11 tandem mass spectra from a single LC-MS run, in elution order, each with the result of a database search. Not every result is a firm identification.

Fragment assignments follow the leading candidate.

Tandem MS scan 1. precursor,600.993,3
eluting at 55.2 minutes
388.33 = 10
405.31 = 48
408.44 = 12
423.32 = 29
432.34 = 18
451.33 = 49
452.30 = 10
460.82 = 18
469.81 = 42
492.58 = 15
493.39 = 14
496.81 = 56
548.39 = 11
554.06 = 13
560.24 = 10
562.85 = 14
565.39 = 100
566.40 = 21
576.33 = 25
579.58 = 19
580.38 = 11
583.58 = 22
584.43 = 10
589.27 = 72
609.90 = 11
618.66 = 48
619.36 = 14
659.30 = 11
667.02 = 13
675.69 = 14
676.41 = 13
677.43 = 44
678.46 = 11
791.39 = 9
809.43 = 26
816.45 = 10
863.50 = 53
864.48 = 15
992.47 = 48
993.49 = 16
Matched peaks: [(451.33, "y1 +K(tmtpro)"), (565.39, "y2 +N"), (809.43, "y4 +N(deam)E"), (405.31, "y4 2+"), (469.81, "y5 2+ +E"), (562.85, "y6 2+ +W"), (576.33, "b3 +(tmtpro)-SLA"), (677.43, "b4 +T"), (863.50, "b5 +W"), (432.34, "b5 2+"), (992.47, "b6 +E"), (496.81, "b6 2+"), (618.66, "b8 2+ +N(deam)E"), (791.39, "y4-H2O"), (423.32, "b5-H2O 2+"), (609.90, "b8-H2O 2+"), (667.02, "b9-H2O 2+"), (548.39, "a3"), (452.30, "y1 isotope"), (566.40, "y2 isotope"), (678.46, "b4 isotope"), (864.48, "b5 isotope"), (993.49, "b6 isotope")]
Possible identities:
1) (tmtpro)-SLATWEN(deam)ENK(tmtpro): 0.80
2) (tmtpro)-SLATWENEN(deam)K(tmtpro): 0.15
The site of the modification is ambiguous.

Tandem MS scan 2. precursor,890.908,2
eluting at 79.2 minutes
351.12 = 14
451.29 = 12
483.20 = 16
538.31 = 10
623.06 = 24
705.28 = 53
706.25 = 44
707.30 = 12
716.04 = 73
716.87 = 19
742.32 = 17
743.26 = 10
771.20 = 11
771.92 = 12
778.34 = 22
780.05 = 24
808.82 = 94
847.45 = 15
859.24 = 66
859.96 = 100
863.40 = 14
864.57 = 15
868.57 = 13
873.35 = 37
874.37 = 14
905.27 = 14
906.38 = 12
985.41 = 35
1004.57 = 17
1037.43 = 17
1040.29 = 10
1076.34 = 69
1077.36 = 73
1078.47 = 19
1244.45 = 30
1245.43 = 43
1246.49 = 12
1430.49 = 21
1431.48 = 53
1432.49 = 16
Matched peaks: [(351.12, "y3 +QGF"), (705.28, "y6 +PAW"), (742.32, "b4"), (905.27, "b5 +Y"), (1076.34, "b7 +GN"), (1244.45, "b9 +PA"), (1430.49, "b10 +W"), (859.24, "y8-NH3"), (743.26, "b4 isotope")]
Possible identities:
1) (tmtpro)-GC(cam)GYYGNPAWQGF: 0.90
Mods: a TMTpro tag on the N-terminus and carbamidomethylation on C2 | Residues the ladder does not order: G1-Y4, G6-N7, P8-A9, Q11-F13

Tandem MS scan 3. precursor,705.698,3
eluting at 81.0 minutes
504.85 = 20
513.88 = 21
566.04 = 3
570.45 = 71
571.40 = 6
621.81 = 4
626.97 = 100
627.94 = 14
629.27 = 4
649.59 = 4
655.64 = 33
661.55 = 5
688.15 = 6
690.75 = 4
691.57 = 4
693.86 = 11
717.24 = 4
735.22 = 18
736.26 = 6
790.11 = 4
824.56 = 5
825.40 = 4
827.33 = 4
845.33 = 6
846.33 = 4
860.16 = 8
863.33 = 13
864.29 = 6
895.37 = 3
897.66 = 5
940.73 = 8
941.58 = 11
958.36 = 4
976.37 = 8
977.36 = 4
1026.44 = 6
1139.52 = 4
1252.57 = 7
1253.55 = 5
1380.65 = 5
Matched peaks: [(735.22, "y8"), (863.33, "y9 +Q"), (976.37, "y10 +I"), (1026.44, "b7"), (513.88, "b7 2+"), (1139.52, "b8 +L"), (570.45, "b8 2+"), (1252.57, "b9 +I"), (626.97, "b9 2+"), (1380.65, "b10 +Q"), (690.75, "b10 2+"), (940.73, "b16 2+"), (717.24, "y8-H2O"), (845.33, "y9-H2O"), (958.36, "y10-H2O"), (693.86, "y14-H2O 2+"), (895.37, "b6-H2O"), (824.56, "b13-H2O 2+"), (860.16, "b14-H2O 2+"), (736.26, "y8 isotope"), (846.33, "y9-H2O isotope"), (864.29, "y9 isotope"), (977.36, "y10 isotope"), (1253.55, "b9 isotope")]
Possible identities:
1) (tmtpro)-ATFSDSLLIQPTSAGSTD: 0.60

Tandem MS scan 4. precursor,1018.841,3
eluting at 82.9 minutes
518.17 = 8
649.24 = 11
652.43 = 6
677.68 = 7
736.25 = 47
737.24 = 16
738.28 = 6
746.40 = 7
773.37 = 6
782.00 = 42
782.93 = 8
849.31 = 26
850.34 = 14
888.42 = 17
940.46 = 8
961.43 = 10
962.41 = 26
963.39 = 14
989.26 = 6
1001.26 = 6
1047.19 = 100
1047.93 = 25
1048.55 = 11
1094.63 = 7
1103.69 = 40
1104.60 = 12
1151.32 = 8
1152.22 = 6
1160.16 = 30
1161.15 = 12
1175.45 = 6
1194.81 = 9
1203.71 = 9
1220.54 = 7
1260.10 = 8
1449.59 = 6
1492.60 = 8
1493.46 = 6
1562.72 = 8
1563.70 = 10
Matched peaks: [(518.17, "y4"), (649.24, "y5 +M"), (736.25, "y6 +S"), (849.31, "y7 +L"), (962.41, "y8 +I"), (1175.45, "y10 +NV"), (1492.60, "y13 +SET"), (1047.93, "y18 2+"), (746.40, "b4"), (961.43, "b6 +SQ"), (1220.54, "b8 +MQ"), (1449.59, "b10 +TQ"), (1562.72, "b11 +I"), (782.00, "b11 2+"), (940.46, "b14 2+ +SET"), (1047.19, "b16 2+ +NV"), (1103.69, "b17 2+ +I"), (1160.16, "b18 2+ +L"), (1203.71, "b19 2+ +S"), (1094.63, "b17-H2O 2+"), (1151.32, "b18-H2O 2+"), (1194.81, "b19-H2O 2+"), (1260.10, "b20-H2O 2+"), (737.24, "y6 isotope"), (850.34, "y7 isotope"), (963.39, "y8 isotope"), (1493.46, "y13 isotope")]
Possible identities:
1) (tmtpro)-QAELSQMQTQISETNVILSMDNNR: 0.90
Mods: a TMTpro tag on the N-terminus | Residues the ladder does not order: Q1-L4, S5-Q6, M7-Q8, T9-Q10, S12-T14, N15-V16, D21-R24

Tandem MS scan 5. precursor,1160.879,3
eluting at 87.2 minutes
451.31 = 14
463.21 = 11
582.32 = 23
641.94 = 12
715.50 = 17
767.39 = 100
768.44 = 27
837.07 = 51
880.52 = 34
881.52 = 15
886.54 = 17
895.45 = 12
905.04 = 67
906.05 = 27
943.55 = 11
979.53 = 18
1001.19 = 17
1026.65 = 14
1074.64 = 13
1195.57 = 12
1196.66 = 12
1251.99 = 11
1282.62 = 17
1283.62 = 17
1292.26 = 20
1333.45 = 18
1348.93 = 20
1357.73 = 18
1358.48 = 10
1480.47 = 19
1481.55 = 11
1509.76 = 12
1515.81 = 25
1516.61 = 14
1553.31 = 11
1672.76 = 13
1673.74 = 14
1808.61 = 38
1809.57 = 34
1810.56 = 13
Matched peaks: [(451.31, "y1 +K(tmtpro)"), (582.32, "y2 +M"), (767.39, "y4 +GQ"), (880.52, "y5 +I"), (979.53, "y6 +V"), (1195.57, "y8 +N(deam)T"), (1282.62, "y9 +S"), (641.94, "y9 2+"), (715.50, "y10 2+ +F"), (1672.76, "y13 +GGE"), (837.07, "y13 2+"), (886.54, "y14 2+ +V"), (943.55, "y15 2+ +N"), (1001.19, "y16 2+ +D"), (1074.64, "y17 2+ +F"), (1509.76, "y24 2+"), (1553.31, "y25 2+ +S"), (463.21, "b2 +(tmtpro)-AS"), (895.45, "b6"), (1333.45, "b9 +DC(cam)Y"), (1480.47, "b10 +F"), (1808.61, "b13 +DNV"), (905.04, "b13 2+"), (1026.65, "b16 2+ +GGE"), (1251.99, "b20 2+"), (1357.73, "b22 2+ +VI"), (1515.81, "b25 2+ +GQM"), (1292.26, "b21-H2O 2+"), (768.44, "y4 isotope"), (881.52, "y5 isotope"), (1283.62, "y9 isotope"), (1481.55, "b10 isotope"), (1673.74, "y13 isotope"), (1809.57, "b13 isotope")]
Possible identities:
1) (tmtpro)-ASPDGYDC(cam)YFDNVGGEFSN(deam)TVIGQMK(tmtpro): 0.95
Mods: a TMTpro tag on the N-terminus, carbamidomethylation on C8, deamidation on N19 and a TMTpro tag on K26 | Residues the ladder does not order: P3-Y6, D7-Y9, G14-E16, N19-T20, G23-Q24

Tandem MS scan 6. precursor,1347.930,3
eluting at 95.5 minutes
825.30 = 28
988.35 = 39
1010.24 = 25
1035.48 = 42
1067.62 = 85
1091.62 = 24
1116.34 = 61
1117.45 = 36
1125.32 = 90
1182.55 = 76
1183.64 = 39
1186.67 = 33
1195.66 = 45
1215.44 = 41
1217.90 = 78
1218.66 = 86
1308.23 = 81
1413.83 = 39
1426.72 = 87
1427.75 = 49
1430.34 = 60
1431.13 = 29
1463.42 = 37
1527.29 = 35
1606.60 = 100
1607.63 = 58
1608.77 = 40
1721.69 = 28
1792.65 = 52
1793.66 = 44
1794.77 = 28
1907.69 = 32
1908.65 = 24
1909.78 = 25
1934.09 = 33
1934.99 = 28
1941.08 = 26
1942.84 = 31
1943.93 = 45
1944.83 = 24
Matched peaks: [(825.30, "y6"), (988.35, "y7 +Y"), (1116.34, "y8 +Q"), (1215.44, "y9 +V"), (1606.60, "y12 +FDE"), (1721.69, "y13 +D"), (1792.65, "y14 +A"), (1907.69, "y15 +D"), (1195.66, "y19 2+"), (1308.23, "y21 2+ +PQ"), (1430.34, "y23 2+ +PF"), (1035.48, "b6"), (1182.55, "b7 +F"), (1426.72, "b9 +PF"), (1010.24, "b14 2+"), (1067.62, "b15 2+ +D"), (1125.32, "b16 2+ +D"), (1217.90, "b18 2+ +AD"), (1413.83, "b21 2+ +FDE"), (1463.42, "b22 2+ +V"), (1527.29, "b23 2+ +Q"), (1934.09, "b29 2+"), (1117.45, "y8 isotope"), (1183.64, "b7 isotope"), (1427.75, "b9 isotope"), (1607.63, "y12 isotope"), (1793.66, "y14 isotope"), (1908.65, "y15 isotope")]
Possible identities:
1) (tmtpro)-LEITNC(cam)FPFPQHTEDDADFDEVQYQMEMMR at M+1: 0.90
Mods: a TMTpro tag on the N-terminus and carbamidomethylation on C6 | Residues the ladder does not order: L1-C6, P8-F9, P10-Q11, H12-E14, F19-E21, Q25-M29

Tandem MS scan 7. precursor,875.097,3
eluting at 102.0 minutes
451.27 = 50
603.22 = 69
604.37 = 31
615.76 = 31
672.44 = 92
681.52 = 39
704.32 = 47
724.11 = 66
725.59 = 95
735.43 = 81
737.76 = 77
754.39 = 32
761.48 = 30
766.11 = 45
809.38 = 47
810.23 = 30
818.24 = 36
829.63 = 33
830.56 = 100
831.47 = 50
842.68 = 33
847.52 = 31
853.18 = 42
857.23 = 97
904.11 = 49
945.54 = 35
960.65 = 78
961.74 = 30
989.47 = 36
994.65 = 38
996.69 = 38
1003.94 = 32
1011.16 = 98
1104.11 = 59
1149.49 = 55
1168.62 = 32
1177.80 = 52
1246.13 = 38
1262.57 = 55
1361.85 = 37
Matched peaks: [(603.22, "y5"), (704.32, "y6 +T"), (989.47, "y9 +DGL"), (1149.49, "y10 +C(cam)"), (1262.57, "y11 +L"), (735.43, "b4"), (945.54, "b6 +PL"), (1361.85, "b10"), (681.52, "b10 2+"), (818.24, "b12 2+ +LC(cam)"), (904.11, "b14 2+ +DG"), (960.65, "b15 2+ +L"), (1011.16, "b16 2+ +T"), (1177.80, "b19 2+ +DAF"), (1246.13, "b20 2+ +H"), (1168.62, "b19-H2O 2+")]
Possible identities:
1) (tmtpro)-IGEMPLTDSILC(cam)DGLTDAFHN: 0.90
Mods: a TMTpro tag on the N-terminus and carbamidomethylation on C12 | Residues the ladder does not order: I1-M4, P5-L6, T7-I10, D13-G14, D17-F19

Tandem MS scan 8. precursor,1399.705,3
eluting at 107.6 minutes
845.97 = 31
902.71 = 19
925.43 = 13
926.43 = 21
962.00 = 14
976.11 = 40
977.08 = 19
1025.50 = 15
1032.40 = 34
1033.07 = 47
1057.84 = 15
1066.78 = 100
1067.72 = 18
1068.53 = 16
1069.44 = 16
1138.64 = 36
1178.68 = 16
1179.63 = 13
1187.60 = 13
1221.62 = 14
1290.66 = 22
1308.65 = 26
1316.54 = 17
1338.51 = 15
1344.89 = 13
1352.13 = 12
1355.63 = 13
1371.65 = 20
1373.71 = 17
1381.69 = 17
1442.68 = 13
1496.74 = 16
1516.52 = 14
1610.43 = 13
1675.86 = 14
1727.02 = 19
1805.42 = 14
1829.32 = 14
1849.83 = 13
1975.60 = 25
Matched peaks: [(1178.68, "y7"), (1066.78, "y16 2+"), (925.43, "b5"), (1496.74, "b10"), (845.97, "b12 2+ +HG"), (902.71, "b13 2+ +I"), (976.11, "b14 2+ +F"), (1032.40, "b15 2+ +L"), (1316.54, "b20 2+"), (1344.89, "b21 2+ +G"), (1675.86, "y12-NH3"), (1187.60, "y18-H2O 2+"), (1442.68, "b23-H2O 2+"), (1179.63, "y7 isotope")]
Possible identities:
1) (tmtpro)-LC(cam)SEMEELAEHGIFLPPNMQGLTDDQIEELK(tmtpro) at M+2: 0.90
Mods: a TMTpro tag on the N-terminus, carbamidomethylation on C2 and a TMTpro tag on K31 | Residues the ladder does not order: L1-M5, E6-E10, H11-G12, P16-Q20, L22-D24, D25-K31

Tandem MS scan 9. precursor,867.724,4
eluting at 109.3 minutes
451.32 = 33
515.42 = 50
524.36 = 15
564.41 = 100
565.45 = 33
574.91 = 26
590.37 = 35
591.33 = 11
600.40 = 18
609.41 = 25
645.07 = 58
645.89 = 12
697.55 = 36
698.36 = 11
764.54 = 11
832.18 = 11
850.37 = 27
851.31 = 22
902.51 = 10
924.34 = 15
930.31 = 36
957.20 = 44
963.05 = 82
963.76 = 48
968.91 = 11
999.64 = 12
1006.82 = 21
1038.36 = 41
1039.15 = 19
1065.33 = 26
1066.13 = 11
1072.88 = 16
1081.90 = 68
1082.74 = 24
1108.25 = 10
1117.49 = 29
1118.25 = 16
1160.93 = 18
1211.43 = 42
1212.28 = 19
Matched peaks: [(451.32, "y1 +K(tmtpro)"), (564.41, "y2 +L"), (764.54, "y4 +TV"), (1038.36, "y15 2+"), (1081.90, "y16 2+ +S"), (1160.93, "y18 2+ +SA"), (1211.43, "y19 2+ +T"), (590.37, "b3 +(tmtpro)-GEV"), (574.91, "b8 2+"), (1065.33, "b18-H2O 2+"), (1117.49, "b19 2+ or y17 2+"), (565.45, "y2 isotope"), (591.33, "b3 isotope")]
Possible identities:
1) (tmtpro)-GEVPC(cam)TVTSASPLEEATLSELK(succ)TVLK(tmtpro): 0.25

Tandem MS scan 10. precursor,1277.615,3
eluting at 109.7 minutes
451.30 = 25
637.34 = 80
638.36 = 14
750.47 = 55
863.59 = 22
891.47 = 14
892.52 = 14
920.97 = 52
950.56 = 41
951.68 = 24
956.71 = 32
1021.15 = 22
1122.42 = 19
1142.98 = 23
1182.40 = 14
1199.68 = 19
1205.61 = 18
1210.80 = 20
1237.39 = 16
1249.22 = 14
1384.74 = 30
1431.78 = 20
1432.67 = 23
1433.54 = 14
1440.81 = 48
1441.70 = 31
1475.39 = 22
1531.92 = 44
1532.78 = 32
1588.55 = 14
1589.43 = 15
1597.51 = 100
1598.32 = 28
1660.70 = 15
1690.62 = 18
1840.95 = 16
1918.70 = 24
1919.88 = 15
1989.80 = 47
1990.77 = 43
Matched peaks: [(451.30, "y1 +K(tmtpro)"), (637.34, "y3 +GE"), (750.47, "y4 +I"), (863.59, "y5 +L"), (950.56, "y6 +S"), (1210.80, "y8 +FL"), (892.52, "y13 2+"), (1840.95, "y14 +G"), (920.97, "y14 2+"), (956.71, "y15 2+ +A"), (1021.15, "y16 2+ +E"), (1142.98, "y18 2+ +NE"), (1199.68, "y19 2+ +N"), (1122.42, "b8"), (1432.67, "b10 +M(ox)Y"), (1660.70, "b12 +NN"), (1918.70, "b14 +EE"), (1989.80, "b15 +A"), (1440.81, "b23 2+"), (1597.51, "b26 2+ +SLI"), (1431.78, "b23-H2O 2+"), (1531.92, "b25-H2O 2+"), (1475.39, "b24-H2O 2+ or y23-NH3 2+"), (638.36, "y3 isotope"), (951.68, "y6 isotope"), (1433.54, "b10 isotope"), (1919.88, "b14 isotope"), (1990.77, "b15 isotope")]
Possible identities:
1) (tmtpro)-AGQSSEEEM(ox)YNNEEAGPAFEEFLSLIGEK(tmtpro) at M+1: 0.98
Mods: a TMTpro tag on the N-terminus, oxidation on M9 and a TMTpro tag on K29 | Residues the ladder does not order: A1-E8, M9-Y10, P17-E21, F22-L23, G27-E28

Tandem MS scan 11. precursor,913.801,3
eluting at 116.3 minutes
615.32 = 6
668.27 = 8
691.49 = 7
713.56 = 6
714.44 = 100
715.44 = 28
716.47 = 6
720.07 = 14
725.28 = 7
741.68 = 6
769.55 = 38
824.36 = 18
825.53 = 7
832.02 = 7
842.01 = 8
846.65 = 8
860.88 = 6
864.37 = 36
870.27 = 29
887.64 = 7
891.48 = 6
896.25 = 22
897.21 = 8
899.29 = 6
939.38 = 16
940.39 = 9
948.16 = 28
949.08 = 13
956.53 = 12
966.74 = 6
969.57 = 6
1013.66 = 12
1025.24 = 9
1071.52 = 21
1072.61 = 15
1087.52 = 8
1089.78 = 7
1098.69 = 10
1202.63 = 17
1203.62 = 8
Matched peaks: [(691.49, "y6"), (891.48, "y8 +EA"), (1087.52, "y10 +PV"), (1202.63, "y11 +D"), (615.32, "b2 +(tmtpro)-FY"), (714.44, "b3 +V"), (720.07, "b10 2+"), (769.55, "b11 2+ +V"), (1025.24, "b16 2+"), (1098.69, "b17 2+ +F"), (1089.78, "b17-H2O 2+"), (715.44, "b3 isotope"), (1203.62, "y11 isotope")]
Possible identities:
1) (tmtpro)-FYVPPTQEDGVDPVEAFAQNVL: 0.90
Mods: a TMTpro tag on the N-terminus | Residues the ladder does not order: F1-Y2, P4-G10, P13-V14, E15-A16, A18-L22

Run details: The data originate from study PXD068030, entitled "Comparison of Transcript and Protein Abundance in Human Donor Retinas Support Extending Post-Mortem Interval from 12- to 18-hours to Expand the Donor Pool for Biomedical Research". The sample under study is from Homo sapiens. Sample conditions: material: retina (macular punch inferior to fovea); mixed in multiplex: post-mortem interval 12 h and 18 h, 7 donors; fraction: high pH fraction 25% acetonitrile. The proteins had been digested by trypsin. Fragment spectra were generated by CID and measured on Orbitrap Eclipse. Low-resolution MS/MS; allow 0.5 m/z on fragment masses.